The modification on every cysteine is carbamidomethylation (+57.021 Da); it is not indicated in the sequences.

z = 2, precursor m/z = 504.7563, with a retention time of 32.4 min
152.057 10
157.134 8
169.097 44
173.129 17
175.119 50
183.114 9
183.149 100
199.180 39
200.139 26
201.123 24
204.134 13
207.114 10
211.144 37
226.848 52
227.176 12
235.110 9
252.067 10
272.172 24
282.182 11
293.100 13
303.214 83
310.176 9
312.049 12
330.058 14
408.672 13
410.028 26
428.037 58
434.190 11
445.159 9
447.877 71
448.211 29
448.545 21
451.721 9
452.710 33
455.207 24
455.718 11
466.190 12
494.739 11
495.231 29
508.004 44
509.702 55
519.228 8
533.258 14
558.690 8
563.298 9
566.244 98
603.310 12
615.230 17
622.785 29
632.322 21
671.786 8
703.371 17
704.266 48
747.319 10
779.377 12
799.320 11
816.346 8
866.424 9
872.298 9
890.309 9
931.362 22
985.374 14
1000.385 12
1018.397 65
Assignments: 204.134 is y2 | 434.190 is y4 | 533.258 is y5 | 632.322 is y6 | 703.371 is y7 | 866.424 is y8
Best candidate: AAYAVVDDGK (probable, 90%)
Calculated mass: 1007.4924 Da
Precursor mass error: +5.6 ppm
Cleavages seen: 6 of 9
Protein: NADP-dependent malic enzyme (maeB, P76558)
Position in protein: 238-247
Organism: Escherichia coli
Neutral mass: 1007.498 Da

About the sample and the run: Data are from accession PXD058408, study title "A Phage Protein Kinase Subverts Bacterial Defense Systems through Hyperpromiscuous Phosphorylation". Taxonomy: Escherichia coli. Recorded for this sample: material: cells. The protein sample was treated with trypsin for digestion. Fragmented by HCD.